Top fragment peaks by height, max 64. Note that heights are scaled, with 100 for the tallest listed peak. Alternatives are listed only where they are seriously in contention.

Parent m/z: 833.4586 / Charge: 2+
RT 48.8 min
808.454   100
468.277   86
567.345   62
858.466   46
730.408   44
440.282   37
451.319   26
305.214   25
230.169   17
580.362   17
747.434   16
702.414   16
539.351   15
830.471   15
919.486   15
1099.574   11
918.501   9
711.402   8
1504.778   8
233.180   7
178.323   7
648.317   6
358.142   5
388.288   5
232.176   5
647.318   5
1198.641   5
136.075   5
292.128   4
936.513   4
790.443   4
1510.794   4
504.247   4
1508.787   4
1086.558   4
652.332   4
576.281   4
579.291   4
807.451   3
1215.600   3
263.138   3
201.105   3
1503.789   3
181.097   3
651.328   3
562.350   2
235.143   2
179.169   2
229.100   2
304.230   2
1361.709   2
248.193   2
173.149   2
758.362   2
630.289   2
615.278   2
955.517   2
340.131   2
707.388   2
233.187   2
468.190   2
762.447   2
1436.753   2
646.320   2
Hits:
  (tmtpro)-YVYQPMEK(tmtpro), 99%
Calculated mass: 1664.9093 Da; Share of listed intensity explained: 81%; Backbone bonds with an ion: 7 of 7; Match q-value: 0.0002; Neutral mass: 1664.903 Da; Stretches of unproven order: none
Ions assigned: y1 at 451.319, y2 at 580.362, y3 at 711.402, y4 at 808.454, y5 at 936.513, y6 at 1099.574, y7 at 1198.641, b1 at 468.277, b2 at 567.345, b3 at 730.408, b4 at 858.466, b5 at 955.517, b6 at 1086.558, b7 at 1215.600, y2-H2O at 562.350, y4-H2O at 790.443, y5-H2O at 918.501, y5-NH3 at 919.486, a1 at 440.282, a2 at 539.351, a3 at 702.414, a4 at 830.471, internal PM-CO at 201.105, internal PM at 229.100, internal VY-CO at 235.143, internal VY at 263.138, internal YQ at 292.128, internal PME-H2O at 340.131, internal PME at 358.142, Y immonium at 136.075, tag ion at 305.214

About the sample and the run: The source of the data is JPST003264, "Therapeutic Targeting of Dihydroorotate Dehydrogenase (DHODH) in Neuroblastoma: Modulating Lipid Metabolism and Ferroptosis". The origin of the sample is Homo sapiens. Proteins were digested with trypsin. Instrument: Orbitrap Fusion Lumos, HCD.